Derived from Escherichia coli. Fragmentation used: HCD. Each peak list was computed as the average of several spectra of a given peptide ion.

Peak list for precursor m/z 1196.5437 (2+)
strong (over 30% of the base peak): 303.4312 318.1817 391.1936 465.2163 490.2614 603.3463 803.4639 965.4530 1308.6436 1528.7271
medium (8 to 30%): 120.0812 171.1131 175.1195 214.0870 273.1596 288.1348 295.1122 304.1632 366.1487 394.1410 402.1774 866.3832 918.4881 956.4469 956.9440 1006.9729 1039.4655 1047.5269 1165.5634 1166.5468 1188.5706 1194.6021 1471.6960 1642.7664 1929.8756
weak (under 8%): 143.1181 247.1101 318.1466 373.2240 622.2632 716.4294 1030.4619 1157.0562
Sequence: VAFM[Oxidation]PWN[Deamidated]GYN[Deamidated]FEDSILVSER
ID confidence: high
Mods: oxidation on M4, deamidation on N7 and deamidation on N10; Matched intensity: 53%
Ions assigned: [(391.1936, "y3"), (318.1817, "b3"), (465.2163, "b4"), (603.3463, "y5"), (803.4639, "y7"), (490.2614, "y4"), (120.0812, "immonium F"), (1047.5269, "y9"), (175.1195, "y1"), (1194.6021, "y10"), (918.4881, "y8"), (295.1122, "internal FM[Oxidation]"), (366.1487, "internal AFM[Oxidation]"), (171.1131, "b2"), (304.1632, "y2"), (716.4294, "y6"), (143.1181, "a2")]